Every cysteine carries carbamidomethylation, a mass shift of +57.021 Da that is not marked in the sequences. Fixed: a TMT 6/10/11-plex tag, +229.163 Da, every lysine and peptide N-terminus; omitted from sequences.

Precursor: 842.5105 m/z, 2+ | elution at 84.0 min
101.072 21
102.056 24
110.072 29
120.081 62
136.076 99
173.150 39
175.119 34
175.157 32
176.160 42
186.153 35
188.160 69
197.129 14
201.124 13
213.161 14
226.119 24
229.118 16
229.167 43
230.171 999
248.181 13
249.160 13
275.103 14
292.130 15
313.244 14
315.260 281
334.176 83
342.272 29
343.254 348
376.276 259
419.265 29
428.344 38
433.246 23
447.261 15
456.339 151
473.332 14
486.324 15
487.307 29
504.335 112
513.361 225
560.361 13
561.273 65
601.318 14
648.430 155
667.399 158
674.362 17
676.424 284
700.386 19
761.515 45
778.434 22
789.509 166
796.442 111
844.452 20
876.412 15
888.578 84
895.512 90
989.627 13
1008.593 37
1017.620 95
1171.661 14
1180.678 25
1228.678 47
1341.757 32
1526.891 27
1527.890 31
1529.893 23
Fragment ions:
imm(Q): 101.07
imm(E): 102.06
imm(Y): 136.08
internal VE-CO: 201.12
internal IV: 213.16
internal VE: 229.12
intact tag: 230.17
internal YQ: 292.13
a(1): 315.26
internal LGY: 334.18
b(1): 343.25
y(1): 376.28
a(2): 428.34
internal GYIV: 433.25
internal LGYI: 447.26
b(2): 456.34
y(2)-H2O: 486.32
y(2)-NH3: 487.31
y(2): 504.34
b(3): 513.36
a(4): 648.43
y(3): 667.40
b(4): 676.42
a(5): 761.52
y(4)-H2O: 778.43
b(5): 789.51
y(4): 796.44
b(6): 888.58
y(5): 895.51
a(7): 989.63
y(6): 1008.59
b(7): 1017.62
y(7): 1171.66
b(8): 1180.68
y(8): 1228.68
y(9): 1341.76
Call: ILGYIVEYQK
Confidence: 99%
Competing matches: none in contention
Mods: only the fixed ones
Formula: C75[13C]8H132N14[15N]2O20
Precursor error: +3.1 ppm
Share of listed intensity explained: 84%
Backbone bonds with an ion: 9 of 9
Protein match: Titin (Ttn, A2ASS6)
Order not fixed by the main ion series: none

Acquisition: The sample under study is from Mus musculus. Recorded for this sample: material: skeletal muscle. Enzymatic digestion was performed using trypsin. Spectra from Q Exactive HF.